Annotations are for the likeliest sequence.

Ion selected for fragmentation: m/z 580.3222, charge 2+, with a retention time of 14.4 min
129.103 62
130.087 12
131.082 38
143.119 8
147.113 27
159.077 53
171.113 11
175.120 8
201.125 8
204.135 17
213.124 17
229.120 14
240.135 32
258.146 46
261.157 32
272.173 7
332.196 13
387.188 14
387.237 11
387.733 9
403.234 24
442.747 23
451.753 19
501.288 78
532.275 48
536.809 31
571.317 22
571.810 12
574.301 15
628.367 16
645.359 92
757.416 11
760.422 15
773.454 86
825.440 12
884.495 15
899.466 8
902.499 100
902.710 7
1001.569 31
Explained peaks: {"y_1 +K": 147.113, "y_2 +G": 204.135, "y_3 +G": 261.157, "y_4 +A": 332.196, "y_5 +A": 403.234, "y_6 +E": 532.275, "y_7 +I": 645.359, "y_8 +K": 773.454, "y_8^2+": 387.237, "y_9 +E": 902.499, "y_9^2+": 451.753, "y_10 +V": 1001.569, "y_10^2+": 501.288, "y_11^2+ +A": 536.809, "b_2 +SA": 159.077, "b_3 +V": 258.146, "b_4 +E": 387.188, "b_6 +KI": 628.367, "b_7 +E": 757.416, "y_1-H2O": 129.103, "y_1-NH3": 130.087, "y_9-H2O": 884.495, "y_9-H2O^2+": 442.747, "b_3-H2O": 240.135, "a_2": 131.082, "p-H2O^2+": 571.317, "p-NH3^2+": 571.810, "AV-CO internal": 143.119, "AV internal": 171.113, "VE-CO internal": 201.125, "VE internal": 229.120}
Top candidate: SAVEKIEAAGGK, 0.99
PTMs: none
Error: +4.6 ppm
Matched intensity: 91%
Source protein: Large ribosomal subunit protein uL15 (rplO, A0A1M6G9G5)
Neutral mass: 1158.630 Da
Order not shown by the fragments: none

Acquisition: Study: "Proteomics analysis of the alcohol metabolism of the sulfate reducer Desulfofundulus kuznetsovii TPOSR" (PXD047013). The sample originates from Desulfofundulus sp. TPOSR. Experimental condition: strain: TPOSR (DSM 110707); genome: GCF_011393055.1; material: cells; treatment: lactate (20 mM) as electron donor; time: mid-exponential phase. Digestion was done with trypsin. Acquired on Orbitrap Exploris 480 with HCD.